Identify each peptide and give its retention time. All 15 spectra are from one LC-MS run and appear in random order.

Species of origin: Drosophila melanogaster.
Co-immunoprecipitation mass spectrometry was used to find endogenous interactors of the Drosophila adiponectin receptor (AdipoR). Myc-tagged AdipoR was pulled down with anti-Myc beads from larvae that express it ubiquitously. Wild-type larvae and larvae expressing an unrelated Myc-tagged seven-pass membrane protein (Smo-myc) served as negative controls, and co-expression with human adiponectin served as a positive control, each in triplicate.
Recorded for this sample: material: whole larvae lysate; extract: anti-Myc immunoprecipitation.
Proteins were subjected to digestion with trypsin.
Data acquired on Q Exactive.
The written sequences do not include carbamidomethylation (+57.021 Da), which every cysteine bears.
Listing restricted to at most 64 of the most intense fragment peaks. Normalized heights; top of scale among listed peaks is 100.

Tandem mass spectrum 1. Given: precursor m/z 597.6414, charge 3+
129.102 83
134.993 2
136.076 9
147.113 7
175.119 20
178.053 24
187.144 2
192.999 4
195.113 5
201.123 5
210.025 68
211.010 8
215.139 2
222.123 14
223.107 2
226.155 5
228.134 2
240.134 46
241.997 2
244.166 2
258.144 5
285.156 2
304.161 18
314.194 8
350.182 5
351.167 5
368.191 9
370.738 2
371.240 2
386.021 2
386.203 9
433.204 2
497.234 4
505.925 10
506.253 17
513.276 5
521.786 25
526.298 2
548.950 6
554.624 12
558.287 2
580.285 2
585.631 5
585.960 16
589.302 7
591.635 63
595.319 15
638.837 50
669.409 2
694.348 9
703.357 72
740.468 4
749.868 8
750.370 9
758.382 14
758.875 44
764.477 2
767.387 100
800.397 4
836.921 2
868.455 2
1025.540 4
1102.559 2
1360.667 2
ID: EKQESFPKVEREER
ID confidence: 99%
Assignments:
mz,ion
175.119,y1
226.155,internal PK
240.134,b2-H2O
258.144,b2
304.161,y2
351.167,y5-NH3^2+
368.191,b3-H2O
386.203,b3
433.204,y3
497.234,b4-H2O
513.276,y8-NH3^2+
521.786,y8^2+
554.624,y13^3+
589.302,y4
591.635,precursor-H2O^3+
595.319,y9^2+
638.837,y10^2+
694.348,y11-H2O^2+
703.357,y11^2+
758.382,y12-H2O^2+
758.875,y12-NH3^2+
767.387,y12^2+
1025.540,y8-NH3
tR = 77.9 min

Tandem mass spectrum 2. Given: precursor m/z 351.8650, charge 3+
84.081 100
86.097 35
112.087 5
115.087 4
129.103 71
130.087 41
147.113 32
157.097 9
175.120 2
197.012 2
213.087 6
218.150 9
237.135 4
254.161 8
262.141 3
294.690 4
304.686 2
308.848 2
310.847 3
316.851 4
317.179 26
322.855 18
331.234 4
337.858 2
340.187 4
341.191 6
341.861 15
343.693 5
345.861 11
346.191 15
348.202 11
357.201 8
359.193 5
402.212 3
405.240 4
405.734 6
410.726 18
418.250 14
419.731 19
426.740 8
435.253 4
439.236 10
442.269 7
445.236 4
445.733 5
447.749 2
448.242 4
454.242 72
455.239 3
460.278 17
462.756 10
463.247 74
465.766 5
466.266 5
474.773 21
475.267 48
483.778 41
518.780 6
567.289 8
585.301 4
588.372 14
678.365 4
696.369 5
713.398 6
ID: SPRPTRPDK
ID confidence: 99%
Assignments:
mz,ion
84.081,immonium K-NH3
112.087,immonium R-NH3
129.103,y1-H2O
130.087,y1-NH3
147.113,y1
157.097,a2
262.141,y2
322.855,y8^3+
341.191,b3
345.861,precursor-H2O^3+
346.191,precursor-NH3^3+
348.202,b6^2+
357.201,y6^2+
359.193,y3
426.740,y7-NH3^2+
435.253,y7^2+
445.236,b8-H2O^2+
445.733,b8-NH3^2+
454.242,b8^2+
474.773,y8-H2O^2+
475.267,y8-NH3^2+
483.778,y8^2+
567.289,internal PTRPD
678.365,b6-NH3
696.369,y6-NH3
713.398,y6
tR = 18.8 min

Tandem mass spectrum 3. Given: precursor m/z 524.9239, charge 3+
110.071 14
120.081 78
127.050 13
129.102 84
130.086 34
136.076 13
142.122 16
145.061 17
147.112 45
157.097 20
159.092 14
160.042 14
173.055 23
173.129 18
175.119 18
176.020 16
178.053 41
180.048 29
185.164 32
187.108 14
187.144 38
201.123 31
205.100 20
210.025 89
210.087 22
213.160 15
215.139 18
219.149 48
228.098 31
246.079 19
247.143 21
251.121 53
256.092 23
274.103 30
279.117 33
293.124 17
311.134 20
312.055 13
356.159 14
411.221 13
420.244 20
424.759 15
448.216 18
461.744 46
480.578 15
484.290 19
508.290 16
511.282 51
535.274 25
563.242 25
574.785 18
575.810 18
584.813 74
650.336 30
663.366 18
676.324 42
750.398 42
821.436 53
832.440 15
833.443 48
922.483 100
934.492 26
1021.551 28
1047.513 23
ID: DGTMFVTASKDTTAK
ID confidence: 99%
Assignments:
mz,ion
120.081,immonium F
129.102,y1-H2O
130.086,y1-NH3
145.061,a2
147.112,y1
173.055,b2
201.123,y2-NH3
219.149,internal FV-CO
247.143,internal FV
251.121,internal MF-CO
256.092,b3-H2O
274.103,b3
279.117,internal MF
411.221,y8^2+
420.244,y4
461.744,y9^2+
511.282,y10^2+
535.274,y5
575.810,y11-H2O^2+
584.813,y11^2+
650.336,y12^2+
663.366,y6
750.398,y7
821.436,y8
922.483,y9
1021.551,y10
tR = 67.2 min

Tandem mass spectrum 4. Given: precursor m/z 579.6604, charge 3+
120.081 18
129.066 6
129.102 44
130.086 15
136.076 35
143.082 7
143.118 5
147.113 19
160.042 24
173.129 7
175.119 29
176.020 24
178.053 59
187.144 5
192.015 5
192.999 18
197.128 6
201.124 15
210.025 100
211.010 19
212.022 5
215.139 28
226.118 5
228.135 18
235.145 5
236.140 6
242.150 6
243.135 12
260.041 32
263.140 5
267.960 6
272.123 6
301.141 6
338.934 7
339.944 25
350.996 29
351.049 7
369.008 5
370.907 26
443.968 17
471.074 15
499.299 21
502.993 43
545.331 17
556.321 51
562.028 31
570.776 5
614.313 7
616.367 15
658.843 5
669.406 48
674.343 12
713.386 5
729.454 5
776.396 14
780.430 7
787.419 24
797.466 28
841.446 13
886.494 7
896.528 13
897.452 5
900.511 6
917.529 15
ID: VQKEEVQVQLGPQVR
ID confidence: 99%
Assignments:
mz,ion
175.119,y1
228.135,b2
499.299,y4
556.321,y5
614.313,b5
669.406,y6
713.386,b6
780.430,y7-NH3
797.466,y7
841.446,b7
896.528,y8
tR = 87.7 min

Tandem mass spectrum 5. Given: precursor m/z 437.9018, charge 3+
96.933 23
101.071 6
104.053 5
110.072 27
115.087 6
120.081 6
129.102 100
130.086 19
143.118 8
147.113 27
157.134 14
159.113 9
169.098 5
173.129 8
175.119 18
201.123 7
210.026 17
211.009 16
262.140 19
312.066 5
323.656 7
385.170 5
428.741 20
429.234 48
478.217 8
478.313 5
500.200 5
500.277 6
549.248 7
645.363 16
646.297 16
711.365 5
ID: KIVHSTPATDDK
ID confidence: 99%
Assignments:
mz,ion
110.072,immonium H
129.102,y1-H2O
130.086,y1-NH3
147.113,y1
262.140,y2
323.656,y6^2+
385.170,internal PATD
478.217,y4
478.313,b4
500.200,internal PATDD
549.248,y5
tR = 28.8 min

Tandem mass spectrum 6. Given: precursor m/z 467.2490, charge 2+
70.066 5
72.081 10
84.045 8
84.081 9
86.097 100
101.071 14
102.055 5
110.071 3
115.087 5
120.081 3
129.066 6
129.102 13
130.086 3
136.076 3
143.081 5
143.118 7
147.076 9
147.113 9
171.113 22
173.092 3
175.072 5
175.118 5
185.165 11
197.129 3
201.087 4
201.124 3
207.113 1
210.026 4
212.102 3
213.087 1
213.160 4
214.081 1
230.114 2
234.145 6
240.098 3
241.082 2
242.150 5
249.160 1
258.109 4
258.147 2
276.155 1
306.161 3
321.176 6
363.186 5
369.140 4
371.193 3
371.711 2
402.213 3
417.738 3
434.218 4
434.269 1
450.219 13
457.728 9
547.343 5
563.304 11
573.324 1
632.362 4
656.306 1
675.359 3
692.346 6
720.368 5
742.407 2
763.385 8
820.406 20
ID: LGAEISSEK
ID confidence: 99%
Assignments:
mz,ion
84.045,immonium E-H2O
84.081,immonium K-NH3
86.097,immonium L/I
101.071,internal GA-CO
102.055,immonium E
129.066,internal GA
129.102,y1-H2O
130.086,y1-NH3
143.118,a2
147.076,internal SS-CO
147.113,y1
171.113,b2
173.092,internal AE-CO
175.072,internal SS
201.087,internal AE
201.124,internal IS
240.098,internal GAE-H2O
242.150,b3
258.109,internal GAE
258.147,y2-H2O
276.155,y2
363.186,y3
371.193,b4
450.219,y4
563.304,y5
692.346,y6
763.385,y7
820.406,y8
tR = 42.0 min

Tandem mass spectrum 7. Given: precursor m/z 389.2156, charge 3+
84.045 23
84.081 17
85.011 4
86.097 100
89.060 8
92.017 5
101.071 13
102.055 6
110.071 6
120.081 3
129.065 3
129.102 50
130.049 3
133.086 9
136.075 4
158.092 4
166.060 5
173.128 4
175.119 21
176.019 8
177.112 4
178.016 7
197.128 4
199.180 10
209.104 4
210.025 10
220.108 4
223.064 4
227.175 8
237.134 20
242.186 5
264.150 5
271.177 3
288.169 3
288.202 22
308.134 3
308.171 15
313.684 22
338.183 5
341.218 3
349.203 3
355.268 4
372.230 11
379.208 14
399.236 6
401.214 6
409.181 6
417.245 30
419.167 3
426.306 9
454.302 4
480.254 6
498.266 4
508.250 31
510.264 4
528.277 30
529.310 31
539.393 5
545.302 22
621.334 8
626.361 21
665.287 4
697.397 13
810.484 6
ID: VHAAELQELR
ID confidence: 99%
Assignments:
mz,ion
84.045,immonium E-H2O
86.097,immonium L/I
101.071,immonium Q
102.055,immonium E
110.071,immonium H
158.092,y1-NH3
175.119,y1
209.104,internal HA
237.134,b2
264.150,y4-H2O^2+
271.177,y2-NH3
288.202,y2
308.171,b3
379.208,b4
399.236,y3-H2O
409.181,internal HAAE
417.245,y3
480.254,a5
508.250,b5
528.277,y4-NH3
545.302,y4
621.334,b6
Looks chimeric with: IKIIAPPERK, 3+, precursor 388.92. Ions: b2 242.186, b3 355.268, y4 529.310, b5 539.393, y5 626.361, y6 697.397, y7 810.484
tR = 69.4 min

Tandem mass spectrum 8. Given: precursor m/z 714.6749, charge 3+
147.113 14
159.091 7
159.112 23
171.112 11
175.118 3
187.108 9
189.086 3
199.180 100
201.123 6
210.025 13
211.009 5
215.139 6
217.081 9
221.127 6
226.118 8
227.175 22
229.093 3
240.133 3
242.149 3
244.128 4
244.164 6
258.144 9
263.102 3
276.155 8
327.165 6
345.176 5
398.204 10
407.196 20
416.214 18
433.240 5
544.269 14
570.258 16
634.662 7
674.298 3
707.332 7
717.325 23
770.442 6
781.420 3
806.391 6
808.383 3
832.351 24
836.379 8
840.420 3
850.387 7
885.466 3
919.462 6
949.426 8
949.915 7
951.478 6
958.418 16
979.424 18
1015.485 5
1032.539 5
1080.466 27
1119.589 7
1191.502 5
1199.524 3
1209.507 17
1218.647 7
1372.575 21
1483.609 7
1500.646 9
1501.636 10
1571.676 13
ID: LITDKAQYETFDFYMEK
ID confidence: 99%
Assignments:
mz,ion
147.113,y1
189.086,internal TD-CO
199.180,a2
215.139,internal IT
217.081,internal TD
227.175,b2
244.128,internal DK
258.144,y2-H2O
263.102,internal FD
276.155,y2
327.165,internal TDK-H2O
345.176,internal TDK
407.196,y3
416.214,internal TDKA
570.258,y4
717.325,y5
770.442,b7
832.351,y6
850.387,y13^2+
949.426,y15-H2O^2+
949.915,y15-NH3^2+
958.418,y15^2+
979.424,y7
1080.466,y8
1191.502,y9-H2O
1209.507,y9
1372.575,y10
1483.609,y11-NH3
1500.646,y11
1571.676,y12
tR = 129.3 min

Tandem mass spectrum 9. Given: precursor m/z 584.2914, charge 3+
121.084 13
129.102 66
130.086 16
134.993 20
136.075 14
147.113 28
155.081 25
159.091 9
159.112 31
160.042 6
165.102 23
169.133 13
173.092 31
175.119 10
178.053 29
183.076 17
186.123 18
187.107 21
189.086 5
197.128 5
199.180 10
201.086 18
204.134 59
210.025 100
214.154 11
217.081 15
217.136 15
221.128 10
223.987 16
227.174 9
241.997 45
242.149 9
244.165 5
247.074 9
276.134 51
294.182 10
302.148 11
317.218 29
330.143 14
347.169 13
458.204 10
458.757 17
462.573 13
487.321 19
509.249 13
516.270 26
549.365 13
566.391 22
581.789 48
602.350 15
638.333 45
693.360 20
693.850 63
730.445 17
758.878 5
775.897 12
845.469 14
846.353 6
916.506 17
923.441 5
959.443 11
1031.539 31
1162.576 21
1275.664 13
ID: EAFQLMDADKDGIIGK
ID confidence: 99%
Assignments:
mz,ion
129.102,y1-H2O
130.086,y1-NH3
147.113,y1
159.112,y3^2+
173.092,a2
183.076,b2-H2O
186.123,y2-H2O
187.107,y2-NH3
199.180,internal II-CO
201.086,b2
204.134,y2
214.154,internal QL-CO
227.174,internal II
242.149,internal QL
244.165,y5^2+
247.074,internal MD
276.134,internal FQ
317.218,y3
330.143,b3-H2O
347.169,internal AFQ
458.204,b4-H2O
458.757,y9^2+
487.321,y5
516.270,y10^2+
581.789,y11^2+
602.350,y6
638.333,y12^2+
693.360,y13-H2O^2+
693.850,y13-NH3^2+
730.445,y7
775.897,y14^2+
845.469,y8
916.506,y9
1031.539,y10
1162.576,y11
1275.664,y12
tR = 113.9 min

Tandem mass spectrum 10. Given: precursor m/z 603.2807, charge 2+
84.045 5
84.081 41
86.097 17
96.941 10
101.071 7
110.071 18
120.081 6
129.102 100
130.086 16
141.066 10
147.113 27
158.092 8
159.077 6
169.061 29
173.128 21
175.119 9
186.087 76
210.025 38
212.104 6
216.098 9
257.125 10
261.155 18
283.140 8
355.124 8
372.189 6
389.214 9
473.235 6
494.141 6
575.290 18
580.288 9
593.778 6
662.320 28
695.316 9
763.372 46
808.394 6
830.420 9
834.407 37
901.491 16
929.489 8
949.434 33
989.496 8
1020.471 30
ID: ANADATSWQNK
ID confidence: 99%
Assignments:
mz,ion
84.045,immonium Q-NH3
84.081,immonium K-NH3
101.071,immonium Q
129.102,y1-H2O
130.086,y1-NH3
147.113,y1
158.092,a2
169.061,b2-NH3
186.087,b2
257.125,b3
261.155,y2
355.124,b4-NH3
372.189,y3-NH3
389.214,y3
575.290,y4
662.320,y5
763.372,y6
834.407,y7
949.434,y8
1020.471,y9
tR = 45.8 min

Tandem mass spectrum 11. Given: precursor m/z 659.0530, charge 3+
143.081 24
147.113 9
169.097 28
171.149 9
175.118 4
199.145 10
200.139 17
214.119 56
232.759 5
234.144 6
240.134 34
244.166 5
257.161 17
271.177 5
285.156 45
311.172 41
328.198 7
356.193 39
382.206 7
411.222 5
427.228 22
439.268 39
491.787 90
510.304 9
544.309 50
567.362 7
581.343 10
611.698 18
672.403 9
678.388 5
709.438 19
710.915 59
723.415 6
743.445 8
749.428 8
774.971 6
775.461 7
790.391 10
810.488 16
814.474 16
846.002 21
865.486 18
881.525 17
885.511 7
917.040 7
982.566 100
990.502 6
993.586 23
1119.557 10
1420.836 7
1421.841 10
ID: AAAAAAKPAAAKPAAAKPAAASK
ID confidence: 99%
Assignments:
mz,ion
143.081,b2
147.113,y1
169.097,internal PA
200.139,internal AK
214.119,b3
234.144,y2
240.134,internal PAA
257.161,a4
271.177,internal AAK
285.156,b4
311.172,internal PAAA
328.198,y7-NH3^2+
356.193,b5
427.228,b6
439.268,internal PAAAK
491.787,y11^2+
544.309,y6
581.343,b14^2+
611.698,y21^3+
672.403,y7
710.915,y16^2+
723.415,b9
743.445,y8
774.971,y17^2+
810.488,y18^2+
814.474,y9
846.002,y19^2+
865.486,b11
881.525,y20^2+
885.511,y10
917.040,y21^2+
982.566,y11
993.586,b12
1420.836,y16
1421.841,y16 isotope
tR = 32.8 min

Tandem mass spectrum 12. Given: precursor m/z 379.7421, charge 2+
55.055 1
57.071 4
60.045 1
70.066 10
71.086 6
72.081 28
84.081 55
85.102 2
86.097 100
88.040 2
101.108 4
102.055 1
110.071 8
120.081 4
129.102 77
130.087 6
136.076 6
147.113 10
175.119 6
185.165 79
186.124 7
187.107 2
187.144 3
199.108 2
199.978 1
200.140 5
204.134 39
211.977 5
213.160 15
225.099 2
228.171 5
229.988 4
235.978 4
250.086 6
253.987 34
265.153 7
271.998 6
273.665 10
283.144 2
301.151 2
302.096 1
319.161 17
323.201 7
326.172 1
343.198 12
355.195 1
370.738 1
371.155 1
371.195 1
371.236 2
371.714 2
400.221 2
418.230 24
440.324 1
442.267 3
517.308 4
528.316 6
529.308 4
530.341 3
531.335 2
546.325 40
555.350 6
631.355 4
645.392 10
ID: LVKVDGK
ID confidence: 99%
Assignments:
mz,ion
72.081,immonium V
84.081,immonium K-NH3
86.097,immonium L/I
88.040,immonium D
101.108,immonium K
129.102,y1-H2O
130.087,y1-NH3
147.113,y1
185.165,a2
186.124,y2-H2O
187.107,y2-NH3
204.134,y2
213.160,b2
228.171,internal VK
265.153,y5-NH3^2+
273.665,y5^2+
301.151,y3-H2O
319.161,y3
323.201,y6^2+
343.198,internal KVD
370.738,precursor-H2O^2+
400.221,y4-H2O
418.230,y4
440.324,b4
442.267,internal VKVD
528.316,y5-H2O
546.325,y5
555.350,b5
645.392,y6
tR = 20.5 min

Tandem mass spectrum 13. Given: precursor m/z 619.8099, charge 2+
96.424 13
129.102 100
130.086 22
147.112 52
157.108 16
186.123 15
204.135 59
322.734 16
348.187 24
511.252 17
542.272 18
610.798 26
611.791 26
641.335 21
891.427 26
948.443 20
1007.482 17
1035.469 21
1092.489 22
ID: RQQEVSYGSGK
ID confidence: 99%
Assignments:
mz,ion
129.102,y1-H2O
130.086,y1-NH3
147.112,y1
186.123,y2-H2O
204.135,y2
348.187,y4
511.252,y5
542.272,b4
610.798,precursor-H2O^2+
641.335,b5
891.427,b7
948.443,b8
1007.482,a9
1035.469,b9
1092.489,b10
tR = 24.9 min

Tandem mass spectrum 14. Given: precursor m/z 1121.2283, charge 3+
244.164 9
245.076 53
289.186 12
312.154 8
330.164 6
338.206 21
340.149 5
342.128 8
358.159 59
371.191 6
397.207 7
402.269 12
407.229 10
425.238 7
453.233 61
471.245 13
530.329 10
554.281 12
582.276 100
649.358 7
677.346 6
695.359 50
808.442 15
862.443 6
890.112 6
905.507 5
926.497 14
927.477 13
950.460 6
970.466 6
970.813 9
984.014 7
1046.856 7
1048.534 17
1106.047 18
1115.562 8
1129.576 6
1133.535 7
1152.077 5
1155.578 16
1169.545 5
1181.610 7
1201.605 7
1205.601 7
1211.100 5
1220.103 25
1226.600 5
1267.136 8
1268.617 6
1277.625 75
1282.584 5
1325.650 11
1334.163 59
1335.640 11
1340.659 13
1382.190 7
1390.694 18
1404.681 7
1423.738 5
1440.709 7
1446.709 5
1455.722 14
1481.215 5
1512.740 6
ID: (-17.03)-QILDELIDEVDEDKSGRLEFEEFVQLAAK
ID confidence: 99%
Assignments:
mz,ion
245.076,internal DE
289.186,y3
338.206,b3
340.149,internal LDE-H2O
358.159,internal LDE
402.269,y4
425.238,a4
453.233,b4
471.245,internal ILDE
530.329,y5
554.281,a5
582.276,b5
677.346,b6-H2O
695.359,b6
808.442,b7
862.443,y15^2+
905.507,y8
926.497,y16^2+
984.014,y17^2+
1048.534,y18^2+
1106.047,y19^2+
1155.578,y20^2+
1181.610,y10
1211.100,y21-H2O^2+
1220.103,y21^2+
1268.617,y22-H2O^2+
1277.625,y22^2+
1325.650,y23-NH3^2+
1334.163,y23^2+
1382.190,y24-NH3^2+
1390.694,y24^2+
1423.738,y12
1446.709,y25-NH3^2+
1512.740,y26^2+
tR = 141.4 min

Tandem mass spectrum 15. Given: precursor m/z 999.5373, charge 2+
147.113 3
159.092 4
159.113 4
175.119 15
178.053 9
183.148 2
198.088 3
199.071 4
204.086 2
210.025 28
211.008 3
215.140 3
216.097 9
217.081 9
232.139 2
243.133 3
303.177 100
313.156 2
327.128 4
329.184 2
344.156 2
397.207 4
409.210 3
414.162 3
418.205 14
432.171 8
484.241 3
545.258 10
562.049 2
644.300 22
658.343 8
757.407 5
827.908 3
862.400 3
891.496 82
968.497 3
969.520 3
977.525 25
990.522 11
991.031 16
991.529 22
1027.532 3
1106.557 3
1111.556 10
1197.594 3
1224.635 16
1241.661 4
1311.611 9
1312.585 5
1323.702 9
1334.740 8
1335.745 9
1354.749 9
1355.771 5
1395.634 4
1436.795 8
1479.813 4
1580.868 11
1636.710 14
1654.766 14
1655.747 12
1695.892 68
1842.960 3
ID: TDSQILVLTNLRPEDAGR
ID confidence: 99%
Assignments:
mz,ion
175.119,y1
198.088,internal SQ-H2O
199.071,b2-H2O
215.140,internal LT
216.097,internal SQ
217.081,b2
232.139,y2
303.177,y3
329.184,internal SQI
414.162,b4-H2O
418.205,y4
432.171,b4
545.258,b5
644.300,y6
658.343,b6
757.407,b7
891.496,y16^2+
990.522,precursor-H2O^2+
991.031,precursor-NH3^2+
991.529,precursor-NH3^2+ isotope
1027.532,y9
1111.556,y10-NH3
1224.635,y11-NH3
1241.661,y11
1323.702,y12-NH3
1436.795,y13-NH3
1580.868,b14
1695.892,b15
tR = 117.8 min